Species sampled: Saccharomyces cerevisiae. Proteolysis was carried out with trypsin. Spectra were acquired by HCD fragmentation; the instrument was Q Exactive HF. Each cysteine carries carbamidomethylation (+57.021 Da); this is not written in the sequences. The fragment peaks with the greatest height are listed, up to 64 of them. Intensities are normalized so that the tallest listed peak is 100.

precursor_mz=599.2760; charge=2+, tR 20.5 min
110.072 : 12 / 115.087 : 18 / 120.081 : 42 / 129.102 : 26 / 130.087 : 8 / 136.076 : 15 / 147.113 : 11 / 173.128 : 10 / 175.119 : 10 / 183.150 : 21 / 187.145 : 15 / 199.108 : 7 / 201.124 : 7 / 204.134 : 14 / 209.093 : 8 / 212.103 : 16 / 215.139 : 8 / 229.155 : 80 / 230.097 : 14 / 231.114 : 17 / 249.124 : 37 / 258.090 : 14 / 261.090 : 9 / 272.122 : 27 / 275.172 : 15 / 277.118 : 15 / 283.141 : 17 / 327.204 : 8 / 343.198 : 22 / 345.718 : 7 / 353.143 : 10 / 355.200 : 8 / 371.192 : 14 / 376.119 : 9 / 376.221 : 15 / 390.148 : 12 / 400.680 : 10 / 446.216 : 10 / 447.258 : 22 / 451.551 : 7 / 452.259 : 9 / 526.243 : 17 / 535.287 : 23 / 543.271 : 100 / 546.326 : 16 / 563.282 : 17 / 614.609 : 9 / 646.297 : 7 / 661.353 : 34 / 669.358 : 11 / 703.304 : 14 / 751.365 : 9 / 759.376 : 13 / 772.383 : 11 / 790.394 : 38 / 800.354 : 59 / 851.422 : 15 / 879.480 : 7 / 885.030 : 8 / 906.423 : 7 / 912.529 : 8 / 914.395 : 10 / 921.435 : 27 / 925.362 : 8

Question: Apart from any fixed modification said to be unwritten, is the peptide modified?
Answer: Nope.

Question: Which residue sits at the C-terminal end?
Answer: Lysine, written K.

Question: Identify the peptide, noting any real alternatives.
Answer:
  EFMEDVATAGK, 0.99

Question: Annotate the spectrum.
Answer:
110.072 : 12 [?] / 115.087 : 18 [?] / 120.081 : 42 [immonium F] / 129.102 : 26 [y1-H2O] / 130.087 : 8 [y1-NH3] / 136.076 : 15 [?] / 147.113 : 11 [y1] / 173.128 : 10 [?] / 175.119 : 10 [?] / 183.150 : 21 [?] / 187.145 : 15 [?] / 199.108 : 7 [?] / 201.124 : 7 [?] / 204.134 : 14 [y2] / 209.093 : 8 [?] / 212.103 : 16 [?] / 215.139 : 8 [?] / 229.155 : 80 [?] / 230.097 : 14 [?] / 231.114 : 17 [?] / 249.124 : 37 [a2] / 258.090 : 14 [?] / 261.090 : 9 [?] / 272.122 : 27 [?] / 275.172 : 15 [y3] / 277.118 : 15 [b2] / 283.141 : 17 [?] / 327.204 : 8 [?] / 343.198 : 22 [int VATA] / 345.718 : 7 [?] / 353.143 : 10 [?] / 355.200 : 8 [?] / 371.192 : 14 [?] / 376.119 : 9 [int MED] / 376.221 : 15 [y4] / 390.148 : 12 [b3-H2O] / 400.680 : 10 [?] / 446.216 : 10 [?] / 447.258 : 22 [y5] / 451.551 : 7 [?] / 452.259 : 9 [?] / 526.243 : 17 [y10-NH3^2] / 535.287 : 23 [?] / 543.271 : 100 [?] / 546.326 : 16 [y6] / 563.282 : 17 [?] / 614.609 : 9 [?] / 646.297 : 7 [?] / 661.353 : 34 [y7] / 669.358 : 11 [?] / 703.304 : 14 [?] / 751.365 : 9 [?] / 759.376 : 13 [?] / 772.383 : 11 [y8-H2O] / 790.394 : 38 [y8] / 800.354 : 59 [?] / 851.422 : 15 [?] / 879.480 : 7 [?] / 885.030 : 8 [?] / 906.423 : 7 [?] / 912.529 : 8 [?] / 914.395 : 10 [?] / 921.435 : 27 [y9] / 925.362 : 8 [?]

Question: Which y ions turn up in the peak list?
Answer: y1, y2, y3, y4, y5, y6, y7, y8 and y9.